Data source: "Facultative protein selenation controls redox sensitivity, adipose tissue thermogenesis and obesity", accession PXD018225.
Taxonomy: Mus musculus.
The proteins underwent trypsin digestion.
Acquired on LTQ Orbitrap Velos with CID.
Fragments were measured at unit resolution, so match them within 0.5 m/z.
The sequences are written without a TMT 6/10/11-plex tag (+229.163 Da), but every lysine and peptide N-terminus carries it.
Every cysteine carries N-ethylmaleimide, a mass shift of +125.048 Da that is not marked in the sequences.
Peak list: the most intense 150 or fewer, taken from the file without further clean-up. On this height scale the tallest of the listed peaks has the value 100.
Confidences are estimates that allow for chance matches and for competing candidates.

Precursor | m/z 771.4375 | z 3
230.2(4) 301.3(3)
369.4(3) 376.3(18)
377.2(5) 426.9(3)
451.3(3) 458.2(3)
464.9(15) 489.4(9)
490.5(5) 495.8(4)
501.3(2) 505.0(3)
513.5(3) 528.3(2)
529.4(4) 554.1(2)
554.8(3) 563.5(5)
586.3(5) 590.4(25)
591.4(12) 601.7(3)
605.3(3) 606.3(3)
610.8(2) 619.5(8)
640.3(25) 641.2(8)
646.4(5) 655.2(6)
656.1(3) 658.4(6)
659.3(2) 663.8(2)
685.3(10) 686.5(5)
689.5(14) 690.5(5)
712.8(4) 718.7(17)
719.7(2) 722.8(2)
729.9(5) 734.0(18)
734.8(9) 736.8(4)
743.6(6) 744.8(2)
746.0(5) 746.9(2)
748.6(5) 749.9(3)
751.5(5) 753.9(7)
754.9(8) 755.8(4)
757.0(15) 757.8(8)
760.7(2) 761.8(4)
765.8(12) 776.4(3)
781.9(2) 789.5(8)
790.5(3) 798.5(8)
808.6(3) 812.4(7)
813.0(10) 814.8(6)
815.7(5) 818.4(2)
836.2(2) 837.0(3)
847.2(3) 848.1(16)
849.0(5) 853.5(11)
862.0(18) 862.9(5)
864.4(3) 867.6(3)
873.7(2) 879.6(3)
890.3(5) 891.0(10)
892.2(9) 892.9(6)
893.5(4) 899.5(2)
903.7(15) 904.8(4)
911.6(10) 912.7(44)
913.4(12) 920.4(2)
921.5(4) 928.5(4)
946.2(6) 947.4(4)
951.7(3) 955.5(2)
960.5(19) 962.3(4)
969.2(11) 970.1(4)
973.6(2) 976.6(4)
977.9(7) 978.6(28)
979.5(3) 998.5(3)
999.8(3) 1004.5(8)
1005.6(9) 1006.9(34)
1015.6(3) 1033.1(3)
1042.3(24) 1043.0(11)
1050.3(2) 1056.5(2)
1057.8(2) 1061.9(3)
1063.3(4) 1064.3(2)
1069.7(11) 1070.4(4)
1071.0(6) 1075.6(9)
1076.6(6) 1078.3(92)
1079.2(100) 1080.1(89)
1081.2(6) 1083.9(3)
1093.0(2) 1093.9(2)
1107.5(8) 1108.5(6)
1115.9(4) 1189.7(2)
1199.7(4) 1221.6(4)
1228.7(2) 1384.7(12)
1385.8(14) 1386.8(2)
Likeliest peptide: ACGVSRPVIACSVTIK (99%)
Modified residues: only the fixed ones; Chemical formula: C96[13C]8H176N24[15N]2O28S2; Calculated monoisotopic mass: 2311.2798 Da; Precursor error: +4.7 ppm; Explained intensity: 24%; Species: Mus musculus; Observed mass: 2311.291 Da; Residues whose order the peaks leave open: C2-G3, S5-R6, P7-I9, C11-S12
Interpreted peaks: 301.3 (b1), 376.3 (y1), 377.2 (y1 isotope), 464.9 (b6++), 489.4 (y2), 586.3 (b3), 590.4 (y3), 591.4 (y3 isotope), 619.5 (b9++), 685.3 (b4), 686.5 (b4 isotope), 689.5 (y4), 690.5 (y4 isotope), 765.8 (prec-H2O+++), 862.0 (b13++), 903.7 (b14-H2O++), 912.7 (b14++), 928.5 (b6), 969.2 (b15++), 1004.5 (y6), 1006.9 (y15++), 1075.6 (y7), 1076.6 (y7 isotope), 1384.7 (y10)